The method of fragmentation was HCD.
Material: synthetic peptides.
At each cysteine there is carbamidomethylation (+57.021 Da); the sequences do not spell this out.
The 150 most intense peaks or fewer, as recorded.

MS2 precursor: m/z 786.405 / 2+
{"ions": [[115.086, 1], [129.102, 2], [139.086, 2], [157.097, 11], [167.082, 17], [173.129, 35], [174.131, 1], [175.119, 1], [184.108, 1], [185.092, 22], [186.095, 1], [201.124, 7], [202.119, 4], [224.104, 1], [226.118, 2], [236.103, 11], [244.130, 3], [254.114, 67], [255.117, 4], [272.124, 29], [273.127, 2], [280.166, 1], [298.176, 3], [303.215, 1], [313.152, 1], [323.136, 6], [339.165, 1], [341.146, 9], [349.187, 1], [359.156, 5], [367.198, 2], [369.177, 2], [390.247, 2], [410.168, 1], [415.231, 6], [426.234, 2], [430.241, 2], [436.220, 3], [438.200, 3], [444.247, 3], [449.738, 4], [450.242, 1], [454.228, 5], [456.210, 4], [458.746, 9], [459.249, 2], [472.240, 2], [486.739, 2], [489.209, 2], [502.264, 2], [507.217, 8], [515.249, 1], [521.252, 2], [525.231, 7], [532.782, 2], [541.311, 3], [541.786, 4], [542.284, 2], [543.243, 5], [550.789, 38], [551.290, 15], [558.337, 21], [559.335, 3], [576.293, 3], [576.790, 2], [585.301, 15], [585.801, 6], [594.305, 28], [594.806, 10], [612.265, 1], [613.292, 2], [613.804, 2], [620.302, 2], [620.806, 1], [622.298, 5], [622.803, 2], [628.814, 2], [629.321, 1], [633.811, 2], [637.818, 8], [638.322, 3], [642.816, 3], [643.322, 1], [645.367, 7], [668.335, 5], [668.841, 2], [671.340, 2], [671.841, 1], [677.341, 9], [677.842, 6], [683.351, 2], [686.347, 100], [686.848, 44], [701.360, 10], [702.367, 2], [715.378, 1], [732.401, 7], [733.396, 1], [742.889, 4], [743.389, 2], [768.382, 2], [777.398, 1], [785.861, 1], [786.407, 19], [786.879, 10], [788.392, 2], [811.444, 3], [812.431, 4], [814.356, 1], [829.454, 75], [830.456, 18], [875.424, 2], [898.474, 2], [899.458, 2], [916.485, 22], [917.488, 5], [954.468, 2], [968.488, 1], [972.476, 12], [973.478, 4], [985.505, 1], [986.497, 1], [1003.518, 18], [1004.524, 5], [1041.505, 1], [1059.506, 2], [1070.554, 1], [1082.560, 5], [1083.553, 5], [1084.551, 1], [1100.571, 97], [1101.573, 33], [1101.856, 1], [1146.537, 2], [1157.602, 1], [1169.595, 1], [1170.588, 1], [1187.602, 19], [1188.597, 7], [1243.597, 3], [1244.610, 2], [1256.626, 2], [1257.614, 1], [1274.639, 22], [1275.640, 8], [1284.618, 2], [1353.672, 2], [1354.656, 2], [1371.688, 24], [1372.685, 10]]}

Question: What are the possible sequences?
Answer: SLPSSPSSPSSPASRK (99%)

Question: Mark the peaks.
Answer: y2 303.22 | y3 390.25 | y5 558.34 | y6 645.37 | y7 732.40 | y8 829.45 | y8++ 415.23 | y9 916.49 | y9++ 458.75 | y10 1003.52 | y10++ 502.26 | y11 1100.57 | y11++ 550.79 | y12 1187.60 | y12++ 594.31 | y13 1274.64 | y13++ 637.82 | y14 1371.69 | y14++ 686.35 | y15++ 742.89 | b2 201.12 | b3 298.18 | b5 472.24 | y1-H2O 129.10 | y5-NH3 541.31 | y7-NH3 715.38 | y8-H2O 811.44 | y8-NH3 812.43 | y9-H2O 898.47 | y9-NH3 899.46 | y9-H2O++ 449.74 | y10-H2O 985.51 | y11-H2O 1082.56 | y11-NH3 1083.55 | y11-H2O++ 541.79 | y12-H2O 1169.60 | y12-H2O++ 585.30 | y13-H2O 1256.63 | y13-H2O++ 628.81 | y14-H2O 1353.67 | y14-NH3 1354.66 | y14-H2O++ 677.34 | b3-H2O 280.17 | b4-H2O 367.20 | b5-H2O 454.23 | a2 173.13 | a5 444.25 | parent-H2O++ 777.40 | parent++ 786.41 | int PS-CO 157.10 | int PS-H2O 167.08 | int PS 185.09 | int PSS-H2O 254.11 | int PSS 272.12 | int SSPS 359.16 | int PSSP 369.18 | int PSSPS 456.21 | int PSSPSS 543.24 | a2 M+1 174.13 | int PS M+1 186.10 | int PSS-H2O M+1 255.12 | int PSS M+1 273.13 | y9-H2O++ M+1 450.24 | y9++ M+1 459.25 | y11-H2O++ M+1 542.28 | y11++ M+1 551.29 | y5 M+1 559.34 | y12-H2O++ M+1 585.80 | y12++ M+1 594.81 | y13-H2O++ M+1 629.32 | y13++ M+1 638.32 | y14-H2O++ M+1 677.84 | y14++ M+1 686.85 | y15++ M+1 743.39 | y8 M+1 830.46 | y9 M+1 917.49 | y10 M+1 1004.52 | y11-NH3 M+1 1084.55 | y11 M+1 1101.57 | y12-H2O M+1 1170.59 | y12 M+1 1188.60 | y13 M+1 1275.64 | y14 M+1 1372.69

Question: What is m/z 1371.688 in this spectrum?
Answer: m/z 1371.688: y14, the last 14 residues (PSSPSSPSSPASRK), charge 1+.

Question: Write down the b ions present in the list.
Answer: b2, b3 and b5.